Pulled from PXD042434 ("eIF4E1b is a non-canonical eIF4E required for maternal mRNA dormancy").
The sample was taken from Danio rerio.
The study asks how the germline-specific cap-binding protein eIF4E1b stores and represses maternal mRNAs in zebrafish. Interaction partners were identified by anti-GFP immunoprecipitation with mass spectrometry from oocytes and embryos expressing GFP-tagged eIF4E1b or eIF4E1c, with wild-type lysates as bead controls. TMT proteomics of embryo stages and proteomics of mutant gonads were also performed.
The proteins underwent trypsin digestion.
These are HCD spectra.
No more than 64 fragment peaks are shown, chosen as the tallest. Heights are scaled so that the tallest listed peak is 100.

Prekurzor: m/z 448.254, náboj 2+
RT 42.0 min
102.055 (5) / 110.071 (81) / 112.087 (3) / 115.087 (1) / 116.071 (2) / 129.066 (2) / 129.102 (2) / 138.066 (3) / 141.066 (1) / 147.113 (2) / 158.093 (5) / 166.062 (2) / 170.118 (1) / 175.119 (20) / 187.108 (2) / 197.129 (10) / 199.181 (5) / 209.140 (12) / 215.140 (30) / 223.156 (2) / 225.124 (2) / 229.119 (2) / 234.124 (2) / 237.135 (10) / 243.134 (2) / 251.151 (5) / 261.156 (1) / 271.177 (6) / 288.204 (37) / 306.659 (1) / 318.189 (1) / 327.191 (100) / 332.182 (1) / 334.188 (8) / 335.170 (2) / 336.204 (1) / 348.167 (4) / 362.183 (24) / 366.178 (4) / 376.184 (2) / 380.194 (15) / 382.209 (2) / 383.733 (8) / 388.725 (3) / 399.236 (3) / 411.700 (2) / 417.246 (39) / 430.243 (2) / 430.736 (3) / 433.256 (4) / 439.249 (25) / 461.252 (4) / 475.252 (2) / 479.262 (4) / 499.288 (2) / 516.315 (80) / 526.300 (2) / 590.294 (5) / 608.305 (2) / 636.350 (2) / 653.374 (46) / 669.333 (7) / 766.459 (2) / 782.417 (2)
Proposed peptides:
1) HLEDIIR (prob. 55%)
Precursor neutral mass: 894.493 Da
Fragment annotation: 102.055 = immonium E, 110.071 = immonium H, 112.087 = immonium R-NH3, 158.093 = y1-NH3+, 175.119 = y1+, 215.140 = int(LE-CO), 223.156 = a2+, 225.124 = int(LE-H2O), 229.119 = int(DI), 243.134 = int(LE), 251.151 = b2+, 271.177 = y2-NH3+, 288.204 = y2+, 362.183 = b3-H2O+, 380.194 = b3+, 439.249 = precursor-H2O++, 499.288 = y4-NH3+, 516.315 = y4+, 590.294 = b5-H2O+, 608.305 = b5+